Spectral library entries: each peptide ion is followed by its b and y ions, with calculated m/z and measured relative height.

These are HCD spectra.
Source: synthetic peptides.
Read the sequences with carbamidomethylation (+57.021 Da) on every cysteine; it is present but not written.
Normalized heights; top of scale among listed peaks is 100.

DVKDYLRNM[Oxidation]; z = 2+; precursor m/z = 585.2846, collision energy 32
(166.053,23%) <y1>
(215.103,8%) <b2>
(280.096,3%) <y2>
(343.198,6%) <b3>
(436.197,14%) <y3>
(445.740,2%) <b7^2+>
(458.225,17%) <b4>
(478.237,76%) <y7^2+>
(502.762,2%) <b8^2+>
(527.771,26%) <y8^2+>
(549.281,21%) <y4>
(621.288,4%) <b5>
(712.345,44%) <y5>
(734.372,2%) <b6>
(827.372,100%) <y6>
(890.473,4%) <b7>
(955.467,28%) <y7>
(1004.516,3%) <b8>

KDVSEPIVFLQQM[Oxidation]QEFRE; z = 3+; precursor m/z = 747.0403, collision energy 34
(148.060,14%) <y1>
(226.119,6%) <y3^2+>
(244.129,11%) <b2>
(304.162,39%) <y2>
(328.666,6%) <b6^2+>
(343.198,17%) <b3>
(385.208,6%) <b7^2+>
(428.187,3%) <y6^2+>
(430.230,7%) <b4>
(434.742,12%) <b8^2+>
(451.230,57%) <y3>
(492.216,7%) <y7^2+>
(508.277,10%) <b9^2+>
(556.245,3%) <y8^2+>
(559.272,63%) <b5>
(580.273,32%) <y4>
(656.325,22%) <b6>
(708.331,45%) <y5>
(769.409,93%) <b7>
(855.367,34%) <y6>
(868.477,100%) <b8>
(983.425,40%) <y7>
(1015.546,53%) <b9>
(1111.484,26%) <y8>
(1128.630,11%) <b10>
(1224.568,11%) <y9>
(1371.636,6%) <y10>

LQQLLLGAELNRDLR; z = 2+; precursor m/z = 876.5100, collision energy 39
(175.119,42%) <y1>
(242.150,49%) <b2>
(288.203,100%) <y2>
(370.208,42%) <b3>
(403.230,5%) <y3>
(483.293,13%) <b4>
(522.283,2%) <y9^2+>
(559.331,2%) <y4>
(596.377,4%) <b5>
(635.367,2%) <y11^2+>
(755.939,4%) <y13^2+>
(786.458,3%) <y6>
(819.968,2%) <y14^2+>
(986.538,2%) <y8>
(1043.559,8%) <y9>
(1156.643,6%) <y10>
(1269.727,4%) <y11>
(1464.817,29%) <b13>

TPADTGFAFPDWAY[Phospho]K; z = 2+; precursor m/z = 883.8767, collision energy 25
(147.113,11%) <y1>
(385.172,27%) <b4>
(390.142,15%) <y2>
(461.180,25%) <y3>
(486.219,15%) <b5>
(647.259,16%) <y4>
(761.346,17%) <b8>
(833.353,59%) <y14^2+>
(859.339,100%) <y6>
(908.415,25%) <b9>
(1006.407,24%) <y7>
(1077.444,46%) <y8>
(1281.534,19%) <y10>
(1382.582,15%) <y11>
(1497.609,15%) <y12>

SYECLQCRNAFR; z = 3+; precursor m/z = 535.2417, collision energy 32
(175.119,5%) <y1>
(251.103,9%) <b2>
(380.145,1%) <b3>
(393.224,1%) <y3>
(412.203,4%) <y6^2+>
(476.233,8%) <y7^2+>
(507.267,2%) <y4>
(532.775,12%) <y8^2+>
(612.790,40%) <y9^2+>
(677.311,100%) <y10^2+>
(758.843,5%) <y11^2+>